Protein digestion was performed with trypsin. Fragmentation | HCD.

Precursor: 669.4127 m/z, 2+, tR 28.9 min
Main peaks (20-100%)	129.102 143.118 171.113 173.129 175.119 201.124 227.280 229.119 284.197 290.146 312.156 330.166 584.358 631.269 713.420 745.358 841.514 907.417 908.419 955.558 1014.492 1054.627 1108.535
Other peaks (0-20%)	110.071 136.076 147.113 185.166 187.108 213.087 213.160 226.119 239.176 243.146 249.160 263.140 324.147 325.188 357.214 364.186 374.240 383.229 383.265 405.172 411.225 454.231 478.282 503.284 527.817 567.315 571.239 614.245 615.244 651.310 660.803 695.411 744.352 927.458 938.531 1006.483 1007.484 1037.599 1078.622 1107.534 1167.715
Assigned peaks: 129.102 is y1-H2O, 143.118 is a2, 147.113 is y1, 171.113 is b2, 284.197 is b3, 357.214 is y6++, 374.240 is y3, 383.265 is b4, 454.231 is int. PLEN, 478.282 is y8++, 503.284 is y4, 527.817 is y9++, 567.315 is int. PLENL, 584.358 is y10++, 695.411 is y6-H2O, 713.420 is y6, 841.514 is y7, 938.531 is y8-NH3, 955.558 is y8, 1037.599 is y9-NH3, 1054.627 is y9, 1078.622 is b10, 1167.715 is y10
Peptide candidates: {"GIIVNKPLENLK": 0.99}
Modifications: none; Chemical formula: C61H108N16O17; Monoisotopic mass: 1336.8078 Da; Error: +2.2 ppm; Explained intensity: 38%; Bond coverage: 9 of 11; Measured neutral mass: 1336.811 Da; Order taken from the database: G1-I2, P7-L8